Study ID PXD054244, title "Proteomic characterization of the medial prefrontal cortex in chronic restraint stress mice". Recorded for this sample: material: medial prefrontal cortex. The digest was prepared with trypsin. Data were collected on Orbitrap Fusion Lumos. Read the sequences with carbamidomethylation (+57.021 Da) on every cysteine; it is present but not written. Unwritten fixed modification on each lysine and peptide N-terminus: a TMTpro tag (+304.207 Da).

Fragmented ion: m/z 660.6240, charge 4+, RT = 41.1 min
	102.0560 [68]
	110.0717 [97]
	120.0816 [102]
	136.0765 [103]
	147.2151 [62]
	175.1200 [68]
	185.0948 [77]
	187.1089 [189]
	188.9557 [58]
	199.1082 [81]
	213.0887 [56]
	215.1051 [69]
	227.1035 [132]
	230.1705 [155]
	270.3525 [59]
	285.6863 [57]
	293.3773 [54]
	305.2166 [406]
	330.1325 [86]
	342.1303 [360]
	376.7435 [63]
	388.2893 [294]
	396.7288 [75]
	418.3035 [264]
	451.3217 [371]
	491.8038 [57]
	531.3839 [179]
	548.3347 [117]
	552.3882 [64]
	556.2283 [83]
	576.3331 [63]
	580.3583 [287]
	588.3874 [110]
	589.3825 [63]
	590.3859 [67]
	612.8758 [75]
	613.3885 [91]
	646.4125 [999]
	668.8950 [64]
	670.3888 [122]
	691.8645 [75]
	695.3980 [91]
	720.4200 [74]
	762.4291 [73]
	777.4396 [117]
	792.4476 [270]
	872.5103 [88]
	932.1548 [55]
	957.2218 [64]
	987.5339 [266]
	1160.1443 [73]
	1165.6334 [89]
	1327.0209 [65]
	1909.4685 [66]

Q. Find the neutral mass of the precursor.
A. A neutral mass of 2638.467 Da follows from (m/z − 1.00728) × 4.

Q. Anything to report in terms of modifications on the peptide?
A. No, nothing to report.

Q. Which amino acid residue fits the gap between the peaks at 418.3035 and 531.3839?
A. Between the peaks lies a gap of 113.0804, matching leucine or isoleucine (L/I), for which the residue mass is 113.0841.

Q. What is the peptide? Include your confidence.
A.
  LLDPEDVDVDKPDEK: 0.99

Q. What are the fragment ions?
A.
102.0560	imm(E)
185.0948	int(DP-CO)
187.1089	int(DV-CO)
199.1082	int(PE-CO)
213.0887	int(DP)
215.1051	int(DV)
227.1035	int(PE)
305.2166	tag ion
330.1325	int(DVD)
342.1303	int(DPE)
396.7288	y4++
418.3035	b1
451.3217	y1
531.3839	b2
548.3347	int(DK)
556.2283	int(PEDVD)
580.3583	y2
612.8758	y5++
646.4125	b3
670.3888	y6++
695.3980	y3
762.4291	int(DVDK)
777.4396	y8++
792.4476	y4
872.5103	b5
987.5339	b6

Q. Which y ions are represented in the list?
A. y1, y2, y3, y4, y5, y6 and y8.

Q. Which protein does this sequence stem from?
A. Nesprin-1 (Syne1, Q6ZWR6), residues 255 to 269.

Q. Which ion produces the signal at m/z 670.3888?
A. You are looking at y6++ at m/z 670.3888, which corresponds to the last 6 residues (DKPDEK), charge 2+.

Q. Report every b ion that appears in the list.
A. b1, b2, b3, b5 and b6.